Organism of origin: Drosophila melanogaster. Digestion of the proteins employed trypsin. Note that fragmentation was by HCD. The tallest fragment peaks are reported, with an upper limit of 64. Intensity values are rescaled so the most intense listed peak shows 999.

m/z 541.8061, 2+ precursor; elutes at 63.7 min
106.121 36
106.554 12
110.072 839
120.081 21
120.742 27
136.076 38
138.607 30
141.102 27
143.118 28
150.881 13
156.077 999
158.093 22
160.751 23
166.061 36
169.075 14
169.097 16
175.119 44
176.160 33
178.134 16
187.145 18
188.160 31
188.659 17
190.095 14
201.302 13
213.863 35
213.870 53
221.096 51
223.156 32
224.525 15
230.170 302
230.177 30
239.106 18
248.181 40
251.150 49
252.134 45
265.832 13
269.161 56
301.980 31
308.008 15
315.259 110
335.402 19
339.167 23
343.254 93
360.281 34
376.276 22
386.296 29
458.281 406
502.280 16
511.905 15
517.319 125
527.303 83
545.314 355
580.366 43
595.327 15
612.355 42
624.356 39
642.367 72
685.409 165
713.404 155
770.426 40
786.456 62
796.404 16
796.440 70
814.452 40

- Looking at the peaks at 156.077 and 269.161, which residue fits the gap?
  A residue mass of 113.084, that of leucine or isoleucine (L/I), matches the observed gap of 113.084.

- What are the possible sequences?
  (tmt)-LDSPATLH
P(correct): 99%

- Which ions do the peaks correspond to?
  imm. H = 110.072, internal PA-CO = 141.102, y1 = 156.077, internal PA = 169.097, tag ion = 230.170, y2-H2O = 251.150, y2 = 269.161, a1 = 315.259, b1 = 343.254, b2 = 458.281, a3 = 517.319, b3-H2O = 527.303, b3 = 545.314, b4-H2O = 624.356, b4 = 642.367, a5 = 685.409, b5 = 713.404, a6 = 786.456, b6-H2O = 796.440, b6 = 814.452

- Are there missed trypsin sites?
  Missed sites: 0.